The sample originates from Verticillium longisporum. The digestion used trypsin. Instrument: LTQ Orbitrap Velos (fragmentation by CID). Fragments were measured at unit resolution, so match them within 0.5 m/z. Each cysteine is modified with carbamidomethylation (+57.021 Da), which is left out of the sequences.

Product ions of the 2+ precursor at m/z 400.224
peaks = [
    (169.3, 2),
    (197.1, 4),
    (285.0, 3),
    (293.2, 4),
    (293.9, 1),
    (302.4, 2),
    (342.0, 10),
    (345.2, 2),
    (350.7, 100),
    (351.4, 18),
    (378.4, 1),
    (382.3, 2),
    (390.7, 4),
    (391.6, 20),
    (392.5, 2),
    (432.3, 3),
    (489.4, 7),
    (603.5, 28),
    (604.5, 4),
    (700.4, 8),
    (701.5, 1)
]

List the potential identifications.
VPNGSGLR
Match confidence: 99%
Lower-ranked matches: n/a

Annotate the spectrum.
b2 197.1, b3-18 293.2, y7-18^2 342.0, y3 345.2, y7^2 350.7, precursor-18^2 391.6, y4 432.3, y5 489.4, y6 603.5, y6 M+1 604.5, y7 700.4, y7 M+1 701.5

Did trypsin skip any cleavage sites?
No, none.